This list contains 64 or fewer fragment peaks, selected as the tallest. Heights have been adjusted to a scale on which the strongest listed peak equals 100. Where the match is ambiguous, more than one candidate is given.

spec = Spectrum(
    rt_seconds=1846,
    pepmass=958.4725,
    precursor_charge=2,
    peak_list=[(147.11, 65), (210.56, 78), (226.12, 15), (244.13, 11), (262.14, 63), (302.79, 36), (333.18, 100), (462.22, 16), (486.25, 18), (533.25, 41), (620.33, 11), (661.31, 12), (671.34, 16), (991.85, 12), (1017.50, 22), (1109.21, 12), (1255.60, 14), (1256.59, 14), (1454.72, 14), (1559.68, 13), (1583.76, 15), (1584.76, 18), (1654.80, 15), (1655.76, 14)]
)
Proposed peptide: LDKENAIDRAEQAEADK
Est. probability: 50%
Lower-ranked matches: LDKENALDRAEQAEADK [50%]
Fragment ions for the first candidate: 333.18 -> y3 | 147.11 -> y1 | 262.14 -> y2 | 533.25 -> y5 | 1017.50 -> y9 | 486.25 -> b4 | 1584.76 -> b14 M+1 | 671.34 -> b6 | 462.22 -> y4 | 1583.76 -> b14 | 1654.80 -> b15 | 1454.72 -> b13 | 661.31 -> y6 | 244.13 -> y2-H2O

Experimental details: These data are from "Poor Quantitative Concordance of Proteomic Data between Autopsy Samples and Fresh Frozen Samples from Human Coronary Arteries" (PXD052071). Biological source: Homo sapiens. Recorded for this sample: material: left anterior descending coronary artery, distal segment. Protease: trypsin. Data were collected with HCD fragmentation on Q Exactive HF.